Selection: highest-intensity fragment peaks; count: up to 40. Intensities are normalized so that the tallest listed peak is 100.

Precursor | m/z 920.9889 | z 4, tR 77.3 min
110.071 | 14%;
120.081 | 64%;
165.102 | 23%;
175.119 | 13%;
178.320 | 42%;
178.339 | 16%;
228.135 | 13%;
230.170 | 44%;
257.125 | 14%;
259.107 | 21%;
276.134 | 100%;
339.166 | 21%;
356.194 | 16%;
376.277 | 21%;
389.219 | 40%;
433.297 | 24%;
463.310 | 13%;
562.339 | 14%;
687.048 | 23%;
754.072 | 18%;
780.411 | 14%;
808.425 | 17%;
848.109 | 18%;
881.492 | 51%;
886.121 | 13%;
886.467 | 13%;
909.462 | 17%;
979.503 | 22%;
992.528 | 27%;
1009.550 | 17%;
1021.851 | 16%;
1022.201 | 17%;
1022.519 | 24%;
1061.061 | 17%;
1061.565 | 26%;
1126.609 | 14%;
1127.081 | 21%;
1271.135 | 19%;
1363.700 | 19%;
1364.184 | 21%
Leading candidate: FQLLVQQVALGTMMHC(+57.02)QTLK(+229.16)DQPSAYSK(+229.16) (90%)
Chemical formula: C157[13C]8H268N40[15N]2O46S3; Theoretical neutral mass: 3679.9294 Da; Error: -0.8 ppm; Share of listed intensity explained: 54%; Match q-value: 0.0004; Source protein: Elongation factor Ts, mitochondrial (TSFM, P43897); Residues: 134-161; Measured neutral mass: 3679.926 Da; Order taken from the database: F1-Q2, L4-L10, G11-M14, C16-D21, P23-Y26
Annotated peaks:
110.071  Imm-H
120.081  Imm-F
228.135  int. VQ
230.170  cleaved tag
257.125  int. QQ
259.107  b2-NH3
276.134  b2
356.194  int. VQQ
376.277  y1
389.219  b3
463.310  y2
881.492  y6
992.528  y13^2+
1009.550  y7
1061.061  y14^2+
1061.565  y14^2+ iso1
1271.135  y18^2+

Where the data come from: Sample organism: Homo sapiens. The enzyme used for digestion was trypsin. Instrument: Orbitrap Fusion Lumos; fragmentation: HCD.